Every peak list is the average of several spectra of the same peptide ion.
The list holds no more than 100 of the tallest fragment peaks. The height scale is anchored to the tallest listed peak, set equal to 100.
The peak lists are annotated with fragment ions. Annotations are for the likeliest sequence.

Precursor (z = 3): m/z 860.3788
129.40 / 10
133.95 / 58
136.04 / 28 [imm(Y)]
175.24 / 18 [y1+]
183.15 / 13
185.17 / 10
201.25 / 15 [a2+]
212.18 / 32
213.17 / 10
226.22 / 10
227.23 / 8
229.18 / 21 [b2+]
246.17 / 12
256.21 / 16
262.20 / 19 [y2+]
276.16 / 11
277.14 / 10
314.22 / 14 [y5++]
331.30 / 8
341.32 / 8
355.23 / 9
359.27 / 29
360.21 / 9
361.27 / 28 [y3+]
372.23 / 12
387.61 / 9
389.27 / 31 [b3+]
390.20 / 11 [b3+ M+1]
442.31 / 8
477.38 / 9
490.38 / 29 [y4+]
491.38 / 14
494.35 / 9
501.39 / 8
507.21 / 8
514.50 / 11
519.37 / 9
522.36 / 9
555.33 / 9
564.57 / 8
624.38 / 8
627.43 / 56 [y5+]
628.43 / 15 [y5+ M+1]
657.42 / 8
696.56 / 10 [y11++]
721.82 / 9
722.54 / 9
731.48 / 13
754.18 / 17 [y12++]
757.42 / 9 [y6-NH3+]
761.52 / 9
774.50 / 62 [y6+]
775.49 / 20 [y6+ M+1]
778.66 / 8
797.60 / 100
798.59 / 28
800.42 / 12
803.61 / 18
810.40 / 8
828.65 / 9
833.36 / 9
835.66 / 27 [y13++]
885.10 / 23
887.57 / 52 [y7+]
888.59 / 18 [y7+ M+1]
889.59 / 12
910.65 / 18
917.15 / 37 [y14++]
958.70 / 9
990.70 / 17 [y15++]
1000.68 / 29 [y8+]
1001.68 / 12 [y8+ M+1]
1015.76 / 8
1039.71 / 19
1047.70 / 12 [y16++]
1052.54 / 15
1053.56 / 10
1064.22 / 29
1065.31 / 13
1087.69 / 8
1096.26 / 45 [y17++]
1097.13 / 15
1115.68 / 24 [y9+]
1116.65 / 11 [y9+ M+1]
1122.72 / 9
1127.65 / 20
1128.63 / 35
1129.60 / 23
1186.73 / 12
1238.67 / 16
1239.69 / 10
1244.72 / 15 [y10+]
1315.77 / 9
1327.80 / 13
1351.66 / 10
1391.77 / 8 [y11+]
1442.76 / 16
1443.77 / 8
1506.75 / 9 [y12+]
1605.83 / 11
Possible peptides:
- LDC(+57.02)PNFYYDM(+15.99)EDILFHEVSR - almost certain, 99%
Mods: carbamidomethylation on C3 and oxidation on M10
Formula: C115H163N27O37S2
Matched intensity: 42%
Bond coverage: 18 of 19
Residues whose order the peaks leave open: L1-D2

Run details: The sample originates from Zea mays. Peptides were fragmented with HCD. Fragment m/z values are accurate only to about 0.5.